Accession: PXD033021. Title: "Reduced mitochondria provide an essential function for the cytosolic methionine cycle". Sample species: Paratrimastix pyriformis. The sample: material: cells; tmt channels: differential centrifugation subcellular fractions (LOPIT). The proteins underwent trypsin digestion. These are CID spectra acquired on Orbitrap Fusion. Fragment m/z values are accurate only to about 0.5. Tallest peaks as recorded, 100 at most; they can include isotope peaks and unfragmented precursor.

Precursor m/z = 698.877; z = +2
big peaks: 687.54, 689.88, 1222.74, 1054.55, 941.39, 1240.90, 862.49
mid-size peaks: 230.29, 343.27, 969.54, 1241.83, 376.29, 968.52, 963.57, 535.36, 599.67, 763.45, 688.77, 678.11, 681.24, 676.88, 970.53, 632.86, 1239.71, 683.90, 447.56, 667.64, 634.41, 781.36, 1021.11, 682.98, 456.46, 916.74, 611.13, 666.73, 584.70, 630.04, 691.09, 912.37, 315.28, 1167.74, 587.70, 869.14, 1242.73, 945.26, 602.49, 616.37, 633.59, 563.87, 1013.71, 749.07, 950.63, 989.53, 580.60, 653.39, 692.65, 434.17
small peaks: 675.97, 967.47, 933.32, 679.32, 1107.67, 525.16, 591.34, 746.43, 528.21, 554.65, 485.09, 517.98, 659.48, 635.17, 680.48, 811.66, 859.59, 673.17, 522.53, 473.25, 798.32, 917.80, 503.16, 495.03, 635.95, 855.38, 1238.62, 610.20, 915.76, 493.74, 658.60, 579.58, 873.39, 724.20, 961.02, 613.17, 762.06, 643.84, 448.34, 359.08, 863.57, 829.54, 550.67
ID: (+229.16)-LLC(+57.02)FVTGSDR - 99%
Monoisotopic mass: 1395.7383 Da; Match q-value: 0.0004; Taxon: Paratrimastix pyriformis
Fragment assignments: [(315.28, "a1"), (343.27, "b1"), (359.08, "y3-H2O"), (434.17, "y4"), (456.46, "b2"), (535.36, "y5"), (616.37, "b3"), (634.41, "y6"), (689.88, "parent-H2O(2+)"), (763.45, "b4"), (781.36, "y7"), (862.49, "b5"), (863.57, "b5 13C"), (941.39, "y8"), (963.57, "b6"), (1054.55, "y9"), (1107.67, "b8"), (1222.74, "b9")]